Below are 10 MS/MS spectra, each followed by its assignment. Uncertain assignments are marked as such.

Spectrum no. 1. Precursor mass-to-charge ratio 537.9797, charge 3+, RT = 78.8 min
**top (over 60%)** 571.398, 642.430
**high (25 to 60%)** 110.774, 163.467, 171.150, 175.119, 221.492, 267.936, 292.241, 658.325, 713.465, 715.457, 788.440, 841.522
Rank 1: VVGC(+57.02)ELIQAAGILLR 90%
Mods: carbamidomethylation on C4; Monoisotopic mass: 1610.9178 Da; Error: -0.3 ppm; Cleavages seen: 6 of 14; Protein match: Cyclin-L2 (CCNL2, Q96S94)
Marked peaks:
171.150  a2
175.119  y1
571.398  y5
642.430  y6
658.325  b6
713.465  y7
841.522  y8

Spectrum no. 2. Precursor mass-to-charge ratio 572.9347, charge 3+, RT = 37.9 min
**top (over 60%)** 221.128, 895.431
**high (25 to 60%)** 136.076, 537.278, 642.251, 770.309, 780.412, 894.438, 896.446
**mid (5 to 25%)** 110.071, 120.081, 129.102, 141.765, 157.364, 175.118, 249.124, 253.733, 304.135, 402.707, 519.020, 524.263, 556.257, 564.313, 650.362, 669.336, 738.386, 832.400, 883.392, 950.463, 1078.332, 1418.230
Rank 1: SM(+15.99)HAIIYLQC(+57.02)C(+57.02)FR selected as M+2 99%
Mods: oxidation on M2, carbamidomethylation on C10 and carbamidomethylation on C11; Monoisotopic mass: 1713.7789 Da; Cleavages seen: 6 of 12; Protein match: Unconventional myosin-Va (MYO5A, Q9Y4I1)
Marked peaks:
110.071  immonium H
120.081  immonium F
136.076  immonium Y
175.118  y1
537.278  b9 2+
556.257  b5
642.251  y4
669.336  b6
770.309  y5
832.400  b7
883.392  y6

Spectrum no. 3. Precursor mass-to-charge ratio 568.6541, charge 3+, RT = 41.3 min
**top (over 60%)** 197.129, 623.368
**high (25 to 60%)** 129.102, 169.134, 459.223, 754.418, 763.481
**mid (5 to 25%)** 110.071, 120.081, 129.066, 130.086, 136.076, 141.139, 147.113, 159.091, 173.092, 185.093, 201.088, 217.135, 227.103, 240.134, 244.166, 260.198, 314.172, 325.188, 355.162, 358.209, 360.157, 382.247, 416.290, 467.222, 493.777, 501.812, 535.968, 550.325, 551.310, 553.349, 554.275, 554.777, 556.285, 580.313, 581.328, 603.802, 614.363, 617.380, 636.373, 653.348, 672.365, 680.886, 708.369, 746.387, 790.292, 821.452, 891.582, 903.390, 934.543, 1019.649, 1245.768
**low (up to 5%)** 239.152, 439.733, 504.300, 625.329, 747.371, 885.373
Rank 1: (+26.02)-VAFDPEQKPLHGVLK 80%
Marked peaks:
110.071  immonium H
120.081  immonium F
129.102  y1-H2O
130.086  y1-NH3
147.113  y1
169.134  a2
197.129  b2
227.103  PE internal
260.198  y2
355.162  PEQ internal
360.157  FDP internal
382.247  y7 2+
416.290  y4
459.223  b4
501.812  y9-NH3 2+
553.349  y5
556.285  b5
580.313  PEQKP internal
614.363  y11-H2O 2+
617.380  PLHGVL internal
623.368  y11 2+
672.365  y12-NH3 2+
680.886  y12 2+
754.418  y13 2+
763.481  y7
891.582  y8
1019.649  y9

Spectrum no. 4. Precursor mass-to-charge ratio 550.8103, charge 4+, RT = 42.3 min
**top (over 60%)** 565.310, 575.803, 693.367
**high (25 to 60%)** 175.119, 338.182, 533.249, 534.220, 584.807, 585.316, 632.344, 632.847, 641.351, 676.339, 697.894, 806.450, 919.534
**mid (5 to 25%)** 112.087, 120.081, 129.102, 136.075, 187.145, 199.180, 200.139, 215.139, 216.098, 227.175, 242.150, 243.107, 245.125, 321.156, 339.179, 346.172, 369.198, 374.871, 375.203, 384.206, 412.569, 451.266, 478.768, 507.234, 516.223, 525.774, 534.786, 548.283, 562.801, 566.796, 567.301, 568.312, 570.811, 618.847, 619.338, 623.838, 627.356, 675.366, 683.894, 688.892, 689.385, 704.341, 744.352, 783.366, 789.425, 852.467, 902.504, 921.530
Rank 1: LHNK(+14.02)PTFSQTILIQNIYR 80%
Marked peaks:
112.087  immonium R-NH3
120.081  immonium F
136.075  immonium Y
175.119  y1
187.145  TI-CO internal
199.180  IL-CO internal
215.139  TI internal
216.098  SQ internal
227.175  IL internal
242.150  IQ internal
243.107  QN internal
321.156  y2-NH3
338.182  y2
451.266  y3
525.774  b9-NH3 2+
548.283  y4-NH3
565.310  y4
575.803  b10-H2O 2+
584.807  b10 2+
632.344  b11-H2O 2+
632.847  b11-H2O 2+ isotope
641.351  b11 2+
676.339  y5-NH3
688.892  b12-H2O 2+
689.385  b12-NH3 2+
693.367  y5
697.894  b12 2+
789.425  y6-NH3
806.450  y6
852.467  b7
902.504  y7-NH3
919.534  y7

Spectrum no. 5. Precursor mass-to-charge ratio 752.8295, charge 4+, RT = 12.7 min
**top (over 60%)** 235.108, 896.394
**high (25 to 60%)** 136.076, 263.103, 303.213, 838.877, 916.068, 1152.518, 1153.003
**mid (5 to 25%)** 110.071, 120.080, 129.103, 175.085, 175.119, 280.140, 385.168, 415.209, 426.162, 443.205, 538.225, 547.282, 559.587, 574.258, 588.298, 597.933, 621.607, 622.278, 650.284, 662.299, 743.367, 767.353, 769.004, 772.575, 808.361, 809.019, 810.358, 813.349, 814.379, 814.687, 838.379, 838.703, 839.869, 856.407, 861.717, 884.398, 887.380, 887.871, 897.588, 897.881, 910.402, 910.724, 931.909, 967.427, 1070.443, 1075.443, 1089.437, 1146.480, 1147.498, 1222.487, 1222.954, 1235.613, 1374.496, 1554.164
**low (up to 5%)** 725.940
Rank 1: DFYAAHPSADAAN(+0.98)GSNEDRGEVADEDKR 90%
Mods: deamidation on N13; Monoisotopic mass: 3007.2816 Da; Error: +2.4 ppm; Cleavages seen: 12 of 27; Protein match: Polycomb complex protein BMI-1 (BMI1, P35226)
Marked peaks:
110.071  immonium H
120.080  immonium F
136.076  immonium Y
175.119  y1
235.108  a2
263.103  b2
280.140  AAH internal
303.213  y2
426.162  b3
443.205  YAAH internal
538.225  b10 2+
547.282  y4
559.587  y15 3+
597.933  y16 3+
621.607  y17 3+
662.299  y5
810.358  y14 2+
838.877  y15 2+
861.717  y25 3+
887.380  y16-H2O 2+
887.871  y16-NH3 2+
896.394  y16 2+
916.068  y26 3+
931.909  y17 2+
967.427  y18 2+
1075.443  b10
1146.480  b11
1152.518  y22 2+
1222.487  b24-H2O 2+

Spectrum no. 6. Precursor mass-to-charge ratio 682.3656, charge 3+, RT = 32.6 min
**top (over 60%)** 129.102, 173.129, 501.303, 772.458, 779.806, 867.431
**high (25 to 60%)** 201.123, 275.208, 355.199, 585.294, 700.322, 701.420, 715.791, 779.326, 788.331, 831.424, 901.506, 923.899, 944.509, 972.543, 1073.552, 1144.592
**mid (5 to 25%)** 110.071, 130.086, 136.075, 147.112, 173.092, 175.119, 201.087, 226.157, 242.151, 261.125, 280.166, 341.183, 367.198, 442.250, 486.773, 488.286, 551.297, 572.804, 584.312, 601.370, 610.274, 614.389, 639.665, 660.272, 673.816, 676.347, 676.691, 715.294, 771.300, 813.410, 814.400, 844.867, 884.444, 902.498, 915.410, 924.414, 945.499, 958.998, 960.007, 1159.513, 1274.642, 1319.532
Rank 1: KPYVLN(+0.98)DLEAEASLPEKK 98%
Mods: deamidation on N6; Monoisotopic mass: 2044.0728 Da; Error: +1.0 ppm; Cleavages seen: 14 of 17; Protein match: Nucleolar protein 16 (NOP16, Q9Y3C1)
Marked peaks:
129.102  y1-H2O
130.086  y1-NH3
136.075  immonium Y
147.112  y1
173.092  EA-CO internal
173.129  SL-CO internal
201.087  EA internal
201.123  SL internal
226.157  b2
242.151  y4-H2O 2+
261.125  PY internal
275.208  y2
355.199  PEK internal
442.250  y8-H2O 2+
486.773  y9 2+
488.286  b4
501.303  y4
551.297  y10 2+
572.804  b10 2+
601.370  b5
614.389  y5
639.665  y17 3+
676.691  parent-NH3 3+
701.420  y6
772.458  y7
813.410  b7-H2O
814.400  b7-NH3
831.424  b7
901.506  y8
944.509  b8
958.998  y17 2+
972.543  y9
1073.552  b9
1144.592  b10

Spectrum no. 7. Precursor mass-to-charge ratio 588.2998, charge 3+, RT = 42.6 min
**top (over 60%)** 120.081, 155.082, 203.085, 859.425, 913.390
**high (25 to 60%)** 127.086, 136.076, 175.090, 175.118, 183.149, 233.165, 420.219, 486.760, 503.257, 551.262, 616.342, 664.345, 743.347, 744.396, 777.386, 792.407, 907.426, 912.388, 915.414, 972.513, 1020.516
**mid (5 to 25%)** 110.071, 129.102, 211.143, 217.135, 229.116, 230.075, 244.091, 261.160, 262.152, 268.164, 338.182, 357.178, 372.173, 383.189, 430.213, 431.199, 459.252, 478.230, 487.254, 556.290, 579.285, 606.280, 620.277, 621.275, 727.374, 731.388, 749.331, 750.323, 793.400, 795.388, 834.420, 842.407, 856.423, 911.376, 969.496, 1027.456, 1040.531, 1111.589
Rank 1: unassigned

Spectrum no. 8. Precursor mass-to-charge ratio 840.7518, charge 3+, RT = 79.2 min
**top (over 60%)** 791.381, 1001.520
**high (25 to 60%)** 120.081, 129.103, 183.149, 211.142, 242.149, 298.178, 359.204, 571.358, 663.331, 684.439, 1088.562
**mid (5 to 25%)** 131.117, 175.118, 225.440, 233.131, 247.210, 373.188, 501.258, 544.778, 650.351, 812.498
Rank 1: LQMAAVTMGFGDPLSPLQSMAAQR 90%
Mods: none; Monoisotopic mass: 2519.2335 Da; Error: +0.0 ppm; Cleavages seen: 7 of 23; Protein match: Poly(U)-binding-splicing factor PUF60 (PUF60, Q9UHX1)
Marked peaks:
120.081  immonium F
175.118  y1
183.149  PL-CO internal
211.142  PL internal
242.149  b2
298.178  PLS internal
373.188  b3
501.258  y9 2+
544.778  y10 2+
663.331  y6
791.381  y7
1001.520  y9
1088.562  y10

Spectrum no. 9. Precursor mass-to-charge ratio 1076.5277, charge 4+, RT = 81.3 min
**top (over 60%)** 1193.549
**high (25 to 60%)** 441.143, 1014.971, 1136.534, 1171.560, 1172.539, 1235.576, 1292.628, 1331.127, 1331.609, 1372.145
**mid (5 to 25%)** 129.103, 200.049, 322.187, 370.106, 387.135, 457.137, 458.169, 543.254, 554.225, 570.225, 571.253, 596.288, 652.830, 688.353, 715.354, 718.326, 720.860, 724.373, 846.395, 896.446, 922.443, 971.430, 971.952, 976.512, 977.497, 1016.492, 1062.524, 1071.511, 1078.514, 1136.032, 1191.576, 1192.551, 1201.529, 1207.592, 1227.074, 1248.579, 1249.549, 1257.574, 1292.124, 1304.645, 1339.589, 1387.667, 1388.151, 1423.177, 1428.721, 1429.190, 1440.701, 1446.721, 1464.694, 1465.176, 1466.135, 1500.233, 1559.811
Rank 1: LKC(+57.02)PYETAVELAALC(+57.02)LQAELGEC(+57.02)ELPEHTPELVSEFR selected as M+1 90%
Mods: carbamidomethylation on C3, carbamidomethylation on C15 and carbamidomethylation on C23; Monoisotopic mass: 4301.0694 Da; Cleavages seen: 15 of 36; Protein match: Band 4.1-like protein 4B (EPB41L4B, Q9H329)
Marked peaks:
322.187  y2
596.288  b10 2+
652.830  b11 2+
688.353  b12 2+
715.354  b13-NH3 2+
720.860  y12 2+
976.512  y8
1014.971  y17 2+
1062.524  b9
1071.511  y18 2+
1136.032  y19 2+
1136.534  y19 2+ isotope
1171.560  y20 2+
1191.576  b10
1227.074  y21-NH3 2+
1235.576  y21 2+
1292.124  y22 2+
1292.628  y22 2+ isotope
1304.645  b11
1372.145  y23 2+
1423.177  b25-NH3 2+
1428.721  b13-H2O
1440.701  y12
1446.721  b13
1559.811  b14

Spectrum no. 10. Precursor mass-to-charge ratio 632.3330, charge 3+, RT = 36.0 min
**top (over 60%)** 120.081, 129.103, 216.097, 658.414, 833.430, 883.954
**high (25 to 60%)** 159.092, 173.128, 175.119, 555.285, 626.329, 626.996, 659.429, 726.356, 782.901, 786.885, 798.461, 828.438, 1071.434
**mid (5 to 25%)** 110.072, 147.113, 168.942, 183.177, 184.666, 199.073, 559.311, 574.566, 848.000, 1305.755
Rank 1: KTTLQVDTLNAELAAER + a sodium ion in place of a proton (+21.982 Da) (site open) 40%
Marked peaks:
175.119  y1
555.285  y10 2+
559.311  y5
626.329  parent-H2O 3+
726.356  y13 2+
782.901  y14 2+
833.430  y15 2+
883.954  y16 2+

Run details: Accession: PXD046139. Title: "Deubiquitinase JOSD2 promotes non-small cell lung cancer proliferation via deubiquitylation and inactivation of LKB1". Sample origin: Homo sapiens. Conditions of this sample: material: cell lysate affinity pull-down. For digestion, trypsin was used. Run on Q Exactive Plus, fragmented with HCD.